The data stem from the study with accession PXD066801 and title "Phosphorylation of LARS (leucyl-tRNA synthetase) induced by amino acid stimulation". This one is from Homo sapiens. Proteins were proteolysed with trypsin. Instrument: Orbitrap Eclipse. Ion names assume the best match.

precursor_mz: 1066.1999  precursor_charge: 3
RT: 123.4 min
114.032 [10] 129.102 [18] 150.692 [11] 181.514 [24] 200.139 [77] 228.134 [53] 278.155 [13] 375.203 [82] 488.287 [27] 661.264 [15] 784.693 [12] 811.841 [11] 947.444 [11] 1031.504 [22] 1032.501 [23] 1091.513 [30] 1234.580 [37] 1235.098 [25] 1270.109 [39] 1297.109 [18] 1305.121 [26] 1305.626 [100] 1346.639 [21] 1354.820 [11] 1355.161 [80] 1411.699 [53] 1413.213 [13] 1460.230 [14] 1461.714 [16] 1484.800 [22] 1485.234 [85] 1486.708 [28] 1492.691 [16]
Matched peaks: y_1-H2O at 129.10; a_2 at 200.14; b_2 at 228.13; y_2 at 278.16; b_3 at 375.20; b_4 at 488.29; y_8 at 1091.51; y_20^2+ at 1234.58; y_21^2+ at 1270.11; y_22-NH3^2+ at 1297.11; y_22^2+ at 1305.63; y_23-NH3^2+ at 1346.64; y_23^2+ at 1355.16; y_24^2+ at 1411.70; b_25^2+ at 1460.23; y_25^2+ at 1485.23; y_12 at 1492.69
Candidate sequences:
* NIFLVAATLRPETMFGQTN[Deamidated]C[Carbamidomethyl]WVRPDMK: 80%
* NIFLVAATLRPETMFGQ[Deamidated]TNC[Carbamidomethyl]WVRPDMK: 10%
The site of the modification is ambiguous.
Protein: Leucine--tRNA ligase, cytoplasmic (LARS1, Q9P2J5) | Protein's organism: Homo sapiens | Observed mass: 3195.578 Da